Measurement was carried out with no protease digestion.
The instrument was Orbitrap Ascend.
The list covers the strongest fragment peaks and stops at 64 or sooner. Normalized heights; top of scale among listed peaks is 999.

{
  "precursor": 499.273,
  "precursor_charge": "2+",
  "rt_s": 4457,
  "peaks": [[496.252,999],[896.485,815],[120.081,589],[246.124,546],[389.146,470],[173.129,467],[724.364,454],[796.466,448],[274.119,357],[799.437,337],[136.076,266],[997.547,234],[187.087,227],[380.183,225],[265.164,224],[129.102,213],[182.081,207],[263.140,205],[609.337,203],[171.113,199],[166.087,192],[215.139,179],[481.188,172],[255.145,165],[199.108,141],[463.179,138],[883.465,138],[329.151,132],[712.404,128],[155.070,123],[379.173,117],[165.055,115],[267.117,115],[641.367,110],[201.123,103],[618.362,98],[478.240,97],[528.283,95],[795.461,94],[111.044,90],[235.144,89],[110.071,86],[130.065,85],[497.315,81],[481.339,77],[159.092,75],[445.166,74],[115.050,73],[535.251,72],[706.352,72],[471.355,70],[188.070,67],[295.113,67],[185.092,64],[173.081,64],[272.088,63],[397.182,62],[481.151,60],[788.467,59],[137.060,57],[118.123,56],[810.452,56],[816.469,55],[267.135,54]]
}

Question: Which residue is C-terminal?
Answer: Tyrosine, i.e. Y.

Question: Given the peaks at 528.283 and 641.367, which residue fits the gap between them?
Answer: The peaks are 113.084 apart, matching leucine or isoleucine (L/I) with residue mass 113.084.

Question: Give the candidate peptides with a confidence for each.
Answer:
#1 TPSALKFAY (near certain)

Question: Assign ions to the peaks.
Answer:
182.081	y1+
528.283	y4+
641.367	y5+
712.404	y6+
799.437	y7+
896.485	y8+
199.108	b2+
816.469	b8+
171.113	a2+
788.467	a8+
120.081	Imm-F
136.076	Imm-Y